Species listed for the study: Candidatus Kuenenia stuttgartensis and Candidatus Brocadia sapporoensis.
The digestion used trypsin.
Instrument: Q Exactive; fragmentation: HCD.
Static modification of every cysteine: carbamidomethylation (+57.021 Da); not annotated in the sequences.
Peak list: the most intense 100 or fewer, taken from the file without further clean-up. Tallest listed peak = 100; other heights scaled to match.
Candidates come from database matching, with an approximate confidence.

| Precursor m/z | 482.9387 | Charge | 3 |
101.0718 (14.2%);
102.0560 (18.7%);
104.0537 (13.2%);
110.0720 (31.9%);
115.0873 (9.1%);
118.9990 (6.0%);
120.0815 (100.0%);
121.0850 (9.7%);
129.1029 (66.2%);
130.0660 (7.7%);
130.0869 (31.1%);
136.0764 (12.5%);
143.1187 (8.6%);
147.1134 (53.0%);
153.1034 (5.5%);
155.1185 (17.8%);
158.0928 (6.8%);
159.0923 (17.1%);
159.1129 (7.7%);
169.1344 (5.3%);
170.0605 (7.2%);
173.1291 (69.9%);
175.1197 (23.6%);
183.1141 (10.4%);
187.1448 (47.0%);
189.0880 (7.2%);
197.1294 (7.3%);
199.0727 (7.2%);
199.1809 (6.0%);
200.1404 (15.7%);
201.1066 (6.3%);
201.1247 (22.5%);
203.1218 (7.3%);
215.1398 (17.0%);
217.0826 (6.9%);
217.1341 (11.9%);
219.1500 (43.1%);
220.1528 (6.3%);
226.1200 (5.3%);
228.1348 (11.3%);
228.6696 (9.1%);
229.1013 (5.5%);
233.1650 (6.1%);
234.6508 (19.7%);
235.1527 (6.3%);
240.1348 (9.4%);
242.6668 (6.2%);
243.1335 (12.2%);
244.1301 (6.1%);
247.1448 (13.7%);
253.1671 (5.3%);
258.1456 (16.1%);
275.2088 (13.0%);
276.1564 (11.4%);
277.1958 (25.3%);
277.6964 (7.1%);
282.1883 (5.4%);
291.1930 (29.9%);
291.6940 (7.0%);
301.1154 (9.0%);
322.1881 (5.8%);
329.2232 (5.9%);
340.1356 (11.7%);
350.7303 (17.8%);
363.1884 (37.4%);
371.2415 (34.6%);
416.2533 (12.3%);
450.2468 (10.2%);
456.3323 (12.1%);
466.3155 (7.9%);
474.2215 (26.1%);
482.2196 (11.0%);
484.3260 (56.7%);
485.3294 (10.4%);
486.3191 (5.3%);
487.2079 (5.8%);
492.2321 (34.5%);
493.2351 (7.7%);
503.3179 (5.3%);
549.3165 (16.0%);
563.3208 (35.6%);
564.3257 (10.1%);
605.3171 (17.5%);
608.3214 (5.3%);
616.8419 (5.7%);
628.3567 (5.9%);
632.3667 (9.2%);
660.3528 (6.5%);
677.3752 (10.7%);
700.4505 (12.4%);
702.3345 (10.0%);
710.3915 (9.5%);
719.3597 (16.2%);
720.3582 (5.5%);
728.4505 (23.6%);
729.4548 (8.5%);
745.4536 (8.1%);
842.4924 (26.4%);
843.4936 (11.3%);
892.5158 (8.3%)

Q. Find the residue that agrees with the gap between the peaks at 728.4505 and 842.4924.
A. Spacing 114.0419 -> asparagine (N), residue mass 114.0429.

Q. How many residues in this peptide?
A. It contains 12 residues.

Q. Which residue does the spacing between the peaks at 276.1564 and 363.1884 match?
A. Here the gap is 87.0320, a match for serine (S) with its residue mass of 87.0320.

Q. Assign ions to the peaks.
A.
102.0560	imm. E
120.0815	imm. F
121.0850	imm. F isotope
129.1029	y1-H2O
130.0869	y1-NH3
147.1134	y1
187.1448	a2
197.1294	b2-H2O
215.1398	b2
242.6668	b4++
258.1456	y2-H2O
276.1564	y2
282.1883	b5-H2O++
291.1930	b5++
291.6940	b5++ isotope
363.1884	y3
371.2415	b3
466.3155	b4-H2O
474.2215	y4-H2O
492.2321	y4
493.2351	y4 isotope
605.3171	y5
608.3214	y10-NH3++
616.8419	y10++
700.4505	a6
702.3345	y6-NH3
719.3597	y6
720.3582	y6 isotope
728.4505	b6
729.4548	b6 isotope
842.4924	b7
843.4936	b7 isotope

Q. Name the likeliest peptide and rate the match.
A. TLRLPFNIESEK, probability 99%
Likely co-fragmented peptide: SIEPMFLEIDKK (3+, m/z 483.93): b2 201.1247, y2 275.2088, y4 503.3179, y5 632.3667, y6 745.4536, y7 892.5158